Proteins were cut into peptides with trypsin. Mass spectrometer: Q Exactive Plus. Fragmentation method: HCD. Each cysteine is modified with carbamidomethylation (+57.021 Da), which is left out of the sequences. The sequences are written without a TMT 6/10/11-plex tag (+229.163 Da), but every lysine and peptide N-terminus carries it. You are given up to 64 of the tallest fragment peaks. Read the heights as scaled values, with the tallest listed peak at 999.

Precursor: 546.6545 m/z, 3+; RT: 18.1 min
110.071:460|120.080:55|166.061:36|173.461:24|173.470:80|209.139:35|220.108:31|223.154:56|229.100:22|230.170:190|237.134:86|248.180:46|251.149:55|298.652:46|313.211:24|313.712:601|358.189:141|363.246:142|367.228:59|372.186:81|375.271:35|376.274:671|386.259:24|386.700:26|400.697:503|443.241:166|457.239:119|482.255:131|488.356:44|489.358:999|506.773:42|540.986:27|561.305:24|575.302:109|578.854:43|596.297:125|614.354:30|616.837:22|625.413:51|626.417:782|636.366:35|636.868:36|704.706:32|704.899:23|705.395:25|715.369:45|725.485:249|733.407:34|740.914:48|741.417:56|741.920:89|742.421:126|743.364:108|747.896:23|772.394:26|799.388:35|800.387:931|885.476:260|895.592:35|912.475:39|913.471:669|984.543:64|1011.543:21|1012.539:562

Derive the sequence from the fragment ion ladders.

Precursor m/z 546.6545, charge 3+, neutral mass 1636.942 Da.

y series, C-terminal residue first, counted from water plus a proton (19.018):
y1 376.274: +357.256 = K(+229.16)
y2 489.358: +113.084 = L/I
y3 626.417: +137.059 = H
y4 725.485: +99.068 = V
y6 895.592: +170.107 = a mass that would fit A + V, or G + L/I
Step from the last y ion to MH+: 742.36 = a stretch that the mass alone does not identify

b ions read from the N-terminal end; the starting point is a proton (1.007):
b1 367.228: +366.221 = H with the terminal +229.16
b2 482.255: +115.027 = D
b 596.297: +114.042 = maybe N, or G + G
b 743.364: +147.067 = F
b 800.387: +57.023 = G
b 913.471: +113.084 = L/I
b 1012.539: +99.068 = V
Interval from the last b ion to the full peptide (MH+ less H2O): 607.40 = a stretch that the mass alone does not identify

Reading, N- to C-terminus: HD{114.042}FGLVHLK (unresolved stretches are given as masses). Each L may be isoleucine.

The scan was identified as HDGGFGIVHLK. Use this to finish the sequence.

114.042: GG, 114.043 by calculation
The peptide's calculated mass is 1636.946 Da.

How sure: secure, 99%
Fragment matches: 376.274 [y1]; 489.358 [y2]; 626.417 [y3]; 313.712 [y3^2]; 725.485 [y4]; 363.246 [y4^2]; 895.592 [y6]; 578.854 [y9^2]; 636.366 [y10^2]; 367.228 [b1]; 482.255 [b2]; 596.297 [b4]; 298.652 [b4^2]; 743.364 [b5]; 372.186 [b5^2]; 800.387 [b6]; 400.697 [b6^2]; 913.471 [b7]; 457.239 [b7^2]; 1012.539 [b8]; 506.773 [b8^2]; 575.302 [b9^2]; 715.369 [a5]; 772.394 [a6]; 885.476 [a7]; 984.543 [a8]; 209.139 [internal VH-CO]; 223.154 [internal HL-CO]; 237.134 [internal VH]; 251.149 [internal HL]; 110.071 [imm H]; 120.080 [imm F]; 230.170 [whole tag]; 636.868 [y10^2+i]